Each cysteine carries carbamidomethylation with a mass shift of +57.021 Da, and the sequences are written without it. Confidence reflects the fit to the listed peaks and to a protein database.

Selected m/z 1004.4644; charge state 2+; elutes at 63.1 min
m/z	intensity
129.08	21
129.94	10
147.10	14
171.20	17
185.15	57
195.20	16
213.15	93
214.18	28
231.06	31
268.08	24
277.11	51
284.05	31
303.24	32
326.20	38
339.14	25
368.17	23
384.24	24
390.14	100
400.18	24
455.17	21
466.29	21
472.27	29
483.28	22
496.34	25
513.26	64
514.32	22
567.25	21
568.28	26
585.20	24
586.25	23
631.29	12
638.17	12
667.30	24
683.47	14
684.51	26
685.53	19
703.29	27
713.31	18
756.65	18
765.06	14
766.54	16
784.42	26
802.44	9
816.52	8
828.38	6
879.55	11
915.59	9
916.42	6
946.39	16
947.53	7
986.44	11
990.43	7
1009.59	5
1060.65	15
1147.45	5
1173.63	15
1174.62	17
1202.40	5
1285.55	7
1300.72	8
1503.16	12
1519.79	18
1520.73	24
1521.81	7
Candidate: M[+15.9949]ELVGCELNGCSEPLGVK (confidence 99%)
Mods: oxidation on M1 | Theoretical neutral mass: 2006.9111 Da | Mass error: +1.5 ppm
Annotated peaks:
129.08  y1-H2O
147.10  y1
277.11  b2
303.24  y3
390.14  b3
496.34  y5-NH3
513.26  y5
514.32  y5 isotope
946.39  y9
947.53  y9 isotope
1060.65  y10
1173.63  y11
1285.55  y12-NH3
1519.79  y14

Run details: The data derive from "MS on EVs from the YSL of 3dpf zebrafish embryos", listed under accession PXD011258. Sample source (organism): Danio rerio. The digesting enzyme was trypsin. Note that the data were acquired on LTQ Orbitrap with HCD fragmentation. The fragment scans are low resolution (about ±0.5 m/z).